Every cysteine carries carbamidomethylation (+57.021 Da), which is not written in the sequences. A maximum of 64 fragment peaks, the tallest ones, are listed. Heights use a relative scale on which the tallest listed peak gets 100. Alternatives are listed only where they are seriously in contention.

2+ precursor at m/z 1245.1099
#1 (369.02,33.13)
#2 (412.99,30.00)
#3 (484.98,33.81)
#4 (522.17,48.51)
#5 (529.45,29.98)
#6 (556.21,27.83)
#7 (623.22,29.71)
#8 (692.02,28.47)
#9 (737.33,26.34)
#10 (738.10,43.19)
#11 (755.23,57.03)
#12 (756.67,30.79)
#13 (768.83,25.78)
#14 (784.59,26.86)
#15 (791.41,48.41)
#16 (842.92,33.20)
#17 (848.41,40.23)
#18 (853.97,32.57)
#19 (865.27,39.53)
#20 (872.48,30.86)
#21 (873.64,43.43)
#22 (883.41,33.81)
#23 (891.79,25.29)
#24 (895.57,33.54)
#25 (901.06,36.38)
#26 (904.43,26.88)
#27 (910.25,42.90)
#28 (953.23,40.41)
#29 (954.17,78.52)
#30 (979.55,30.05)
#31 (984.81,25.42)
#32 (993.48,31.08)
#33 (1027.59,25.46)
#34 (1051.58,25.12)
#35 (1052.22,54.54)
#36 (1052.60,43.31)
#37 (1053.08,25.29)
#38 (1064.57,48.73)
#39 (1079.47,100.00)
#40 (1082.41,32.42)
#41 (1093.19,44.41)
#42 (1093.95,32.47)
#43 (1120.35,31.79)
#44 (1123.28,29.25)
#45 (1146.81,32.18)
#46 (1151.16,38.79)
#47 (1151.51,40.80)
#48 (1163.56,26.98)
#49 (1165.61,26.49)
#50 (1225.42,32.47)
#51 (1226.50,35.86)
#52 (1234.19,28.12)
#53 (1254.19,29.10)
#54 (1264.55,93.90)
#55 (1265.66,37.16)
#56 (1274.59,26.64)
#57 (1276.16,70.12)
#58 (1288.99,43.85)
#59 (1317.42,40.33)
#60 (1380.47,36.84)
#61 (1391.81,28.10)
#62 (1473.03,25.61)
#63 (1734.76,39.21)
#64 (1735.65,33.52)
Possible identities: {"(pyro)-QTSIENVENNILVVNSDDYALR": 0.90}
Modifications: cyclisation to pyroglutamate on the N-terminus | Theoretical neutral mass: 2488.2082 Da | Intensity explained: 20% | Bonds covered: 6 of 21 | Protein: peptidylprolyl isomerase (Tery_2705, Q111D0) | Taxon: Trichodesmium erythraeum | Observed mass: 2488.205 Da | Order not shown by the fragments: Q1-I4, E5-V7, E8-I11, N15-D18, Y19-R22
Peak labels:
412.99,b4
522.17,y4
737.33,b7-H2O or y13-H2O++
755.23,b7
953.23,y8
1151.51,y10
1225.42,b11
1264.55,y11
1265.66,y11 isotope
1734.76,y15
1735.65,y15 isotope

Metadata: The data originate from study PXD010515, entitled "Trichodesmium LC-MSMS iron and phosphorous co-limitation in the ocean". Species: Trichodesmium erythraeum IMS101. Conditions of this sample: strain: IMS101. The enzyme used for digestion was trypsin. Instrument used: Orbitrap Fusion. Low-resolution MS/MS; allow 0.5 m/z on fragment masses.